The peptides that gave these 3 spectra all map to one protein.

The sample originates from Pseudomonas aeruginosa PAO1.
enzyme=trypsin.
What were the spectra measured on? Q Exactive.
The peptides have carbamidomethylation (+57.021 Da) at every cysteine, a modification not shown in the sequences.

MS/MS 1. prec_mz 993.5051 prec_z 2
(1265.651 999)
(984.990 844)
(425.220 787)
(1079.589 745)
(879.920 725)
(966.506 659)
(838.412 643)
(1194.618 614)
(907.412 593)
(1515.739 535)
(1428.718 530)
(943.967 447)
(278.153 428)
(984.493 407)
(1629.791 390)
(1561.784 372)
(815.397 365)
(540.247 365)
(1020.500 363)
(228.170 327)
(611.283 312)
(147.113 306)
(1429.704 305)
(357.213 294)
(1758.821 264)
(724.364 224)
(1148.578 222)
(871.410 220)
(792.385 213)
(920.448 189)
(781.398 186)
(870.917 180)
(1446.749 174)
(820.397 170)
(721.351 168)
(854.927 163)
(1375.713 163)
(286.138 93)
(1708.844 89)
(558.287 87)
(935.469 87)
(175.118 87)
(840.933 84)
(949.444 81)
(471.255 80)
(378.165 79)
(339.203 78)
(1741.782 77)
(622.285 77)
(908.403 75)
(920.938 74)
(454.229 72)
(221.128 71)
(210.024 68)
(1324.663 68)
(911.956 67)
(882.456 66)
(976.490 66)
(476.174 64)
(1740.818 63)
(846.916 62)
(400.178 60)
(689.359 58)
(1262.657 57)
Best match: VKENSYADIKNLADFMK
Reliability: 99%
Peaks accounted for: 1265.65 y11, 984.99 precursor-NH3++, 425.22 y3, 1079.59 y9, 879.92 y15++, 966.51 y8, 838.41 y7, 1194.62 y10, 907.41 b8, 1515.74 y13, 1428.72 y12, 943.97 y16++, 278.15 y2, 984.49 precursor-H2O++, 1629.79 y14, 1561.78 b14, 815.40 y14++, 540.25 y4, 1020.50 b9, 228.17 b2, 611.28 y5, 147.11 y1, 357.21 b3, 1758.82 y15, 724.36 y6, 871.41 y15-NH3++, 792.39 b7, 920.45 b16++, 781.40 b14++, 870.92 y15-H2O++, 1446.75 b13, 820.40 y7-H2O, 721.35 b6, 854.93 b15++, 1375.71 b12, 1708.84 b15, 558.29 b5, 471.26 b4, 339.20 b3-H2O, 454.23 b4-NH3, 1740.82 y15-H2O

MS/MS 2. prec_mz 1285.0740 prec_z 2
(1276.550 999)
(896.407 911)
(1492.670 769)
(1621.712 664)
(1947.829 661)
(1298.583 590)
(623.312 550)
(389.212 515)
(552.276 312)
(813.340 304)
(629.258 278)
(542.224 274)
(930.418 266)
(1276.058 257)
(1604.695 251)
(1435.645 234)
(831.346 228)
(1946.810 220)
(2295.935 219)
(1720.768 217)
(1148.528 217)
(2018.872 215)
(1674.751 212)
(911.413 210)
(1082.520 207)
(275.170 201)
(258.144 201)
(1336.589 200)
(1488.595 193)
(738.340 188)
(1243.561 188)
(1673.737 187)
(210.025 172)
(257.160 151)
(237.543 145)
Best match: (-17.03)-QYPSTSTTVEGHTDSVGTDAYNQK
Reliability: 99%
Peaks accounted for: 1276.55 precursor-NH3++, 896.41 y8, 1492.67 y14, 1621.71 y15, 1298.58 y12, 623.31 y5, 389.21 y3, 552.28 y4, 629.26 b6-H2O, 542.22 b5-H2O, 930.42 b9-H2O, 1276.06 precursor-H2O++, 1604.70 y15-NH3, 1435.65 y13, 831.35 b8-H2O, 1946.81 b19, 1720.77 y16, 1674.75 b16 13C, 911.41 y17++, 1082.52 y10, 275.17 y2, 258.14 y2-NH3, 738.34 y6, 1673.74 b16, 257.16 y2-H2O

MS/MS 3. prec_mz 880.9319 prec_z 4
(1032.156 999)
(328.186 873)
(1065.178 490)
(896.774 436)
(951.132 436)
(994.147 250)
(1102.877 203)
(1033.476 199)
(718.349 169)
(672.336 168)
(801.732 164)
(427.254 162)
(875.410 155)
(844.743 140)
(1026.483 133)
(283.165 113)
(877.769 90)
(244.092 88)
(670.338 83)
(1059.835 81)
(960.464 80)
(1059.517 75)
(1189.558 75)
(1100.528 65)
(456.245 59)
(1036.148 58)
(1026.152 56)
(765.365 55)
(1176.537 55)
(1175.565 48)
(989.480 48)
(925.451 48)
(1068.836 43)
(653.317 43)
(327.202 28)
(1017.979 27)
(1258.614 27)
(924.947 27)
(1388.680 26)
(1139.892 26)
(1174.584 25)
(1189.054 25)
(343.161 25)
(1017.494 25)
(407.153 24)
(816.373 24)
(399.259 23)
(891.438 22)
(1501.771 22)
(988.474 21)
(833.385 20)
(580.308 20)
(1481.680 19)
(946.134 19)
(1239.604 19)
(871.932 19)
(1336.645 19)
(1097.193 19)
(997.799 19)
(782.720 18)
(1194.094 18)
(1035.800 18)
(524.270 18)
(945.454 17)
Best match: DVLVNEYGVEGGRVNAVGYGESRPVADNATAEGR
Reliability: 99%
Peaks accounted for: 1032.16 y30+++, 328.19 b3, 1065.18 y31+++, 896.77 b26+++, 951.13 y28+++, 994.15 y29+++, 1102.88 y32+++, 718.35 y7, 672.34 y13++, 801.73 y24+++, 427.25 b4, 875.41 y17++, 844.74 y25+++, 877.77 y26+++, 244.09 NE internal, 670.34 b6, 960.46 y19++, 1100.53 y11, 456.25 LVNE internal, 765.37 y15++, 1175.57 b11, 989.48 b9, 925.45 y18++ 13C, 653.32 b6-NH3, 327.20 LVN internal, 924.95 y18++, 1388.68 b13, 343.16 VNE internal, 1017.49 y20++, 407.15 NEY internal, 816.37 b7-NH3, 399.26 a4, 833.39 y8, 1481.68 y29-H2O++, 1239.60 y12-NH3, 1097.19 b32+++, 782.72 y23+++, 524.27 b5-NH3

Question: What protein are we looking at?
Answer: Outer membrane porin F (oprF, P13794).

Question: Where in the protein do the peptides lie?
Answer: VKENSYADIKNLADFMK (251-267), QYPSTSTTVEGHTDSVGTDAYNQK (268-291), DVLVNEYGVEGGRVNAVGYGESRPVADNATAEGR (302-335).

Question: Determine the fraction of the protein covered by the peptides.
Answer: Covered residues: 75/350 (21%).